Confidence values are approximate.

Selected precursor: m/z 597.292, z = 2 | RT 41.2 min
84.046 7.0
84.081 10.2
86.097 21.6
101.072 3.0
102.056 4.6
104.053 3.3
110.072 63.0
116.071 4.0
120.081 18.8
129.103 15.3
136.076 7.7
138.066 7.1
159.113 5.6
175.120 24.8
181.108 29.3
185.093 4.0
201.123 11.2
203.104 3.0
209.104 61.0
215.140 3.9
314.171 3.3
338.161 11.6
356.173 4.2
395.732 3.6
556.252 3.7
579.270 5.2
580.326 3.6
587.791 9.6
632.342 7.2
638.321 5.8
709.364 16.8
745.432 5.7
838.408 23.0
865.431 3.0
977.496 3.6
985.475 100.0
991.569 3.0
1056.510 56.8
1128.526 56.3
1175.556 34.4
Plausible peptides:
1. HAFEAFQSTR (prob. 0.99)
Intensity explained: 65%
Bond coverage: 6 of 9
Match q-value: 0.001
From protein: Serine/threonine-protein kinase SIK2 (SIK2, Q9H0K1)
Species: Homo sapiens
Measured neutral mass: 1192.569 Da
Residues the ladder does not order: F6-T9
Ion assignments:
- imm. E-H2O, 84.05
- imm. Q, 101.07
- imm. E, 102.06
- imm. H, 110.07
- imm. F, 120.08
- y1, 175.12
- a2, 181.11
- b2, 209.10
- b3-H2O, 338.16
- b3, 356.17
- b5, 556.25
- y5, 638.32
- y6, 709.36
- y7, 838.41
- y8, 985.48
- y9, 1056.51

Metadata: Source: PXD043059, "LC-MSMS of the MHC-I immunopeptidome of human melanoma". The sample originates from Homo sapiens. Conditions of this sample: extract: MHC class I immunoprecipitated peptides. Digestion: none; peptides measured without protease treatment. The mass spectrometer was orbitrap.